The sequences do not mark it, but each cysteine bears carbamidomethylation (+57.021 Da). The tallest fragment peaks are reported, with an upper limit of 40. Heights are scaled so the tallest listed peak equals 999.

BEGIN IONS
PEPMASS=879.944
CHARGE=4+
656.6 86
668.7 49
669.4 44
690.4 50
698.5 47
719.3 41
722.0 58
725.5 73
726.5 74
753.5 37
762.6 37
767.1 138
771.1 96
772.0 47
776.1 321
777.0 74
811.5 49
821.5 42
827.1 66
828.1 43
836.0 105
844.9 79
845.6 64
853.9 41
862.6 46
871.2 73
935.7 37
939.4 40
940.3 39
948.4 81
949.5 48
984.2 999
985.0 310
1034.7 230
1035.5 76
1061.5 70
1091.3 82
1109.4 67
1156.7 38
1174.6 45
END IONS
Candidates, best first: {"ANQGHSVEVDGLELTPITDPSEAPEVIHGTYLK": "very likely, 90%"}
Mods: none
Monoisotopic mass: 3515.7420 Da
Share of listed intensity explained: 49%
Bonds covered: 4 of 32
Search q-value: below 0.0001
Protein match: 2'-phosphotransferase (CGI_10006248, K1PVL5)
Residues: 177-209
Precursor neutral mass: 3515.747 Da
Stretches of unproven order: A1-E13, P16-A23, P24-K33
Annotated peaks: 1156.7 -> y10, 984.2 -> y18(2+), 656.6 -> y18(3+), 1034.7 -> y19(2+), 1091.3 -> y20(2+), 776.1 -> b15(2+), 767.1 -> b15-18(2+), 771.1 -> y14(2+) or y21(3+)

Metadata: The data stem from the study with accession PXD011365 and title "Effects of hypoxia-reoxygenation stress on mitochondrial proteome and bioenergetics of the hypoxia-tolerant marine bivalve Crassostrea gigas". The sample comes from Magallana gigas. The study asks how hypoxia-reoxygenation stress changes mitochondrial function and the mitochondrial proteome and phosphoproteome of the hypoxia-tolerant Pacific oyster. Gill mitochondria from oysters exposed to normoxia (control), 24 h hypoxia, or hypoxia followed by 1 h reoxygenation were analysed. Total mitochondrial proteome (n=3 per condition) and phosphoprotein-enriched fractions (n=5 per condition) were measured. Experimental condition: material: gill mitochondria; extract: phosphoprotein-enriched mitochondrial proteins. For digestion, trypsin was used. Fragments were measured at unit resolution, so match them within 0.5 m/z.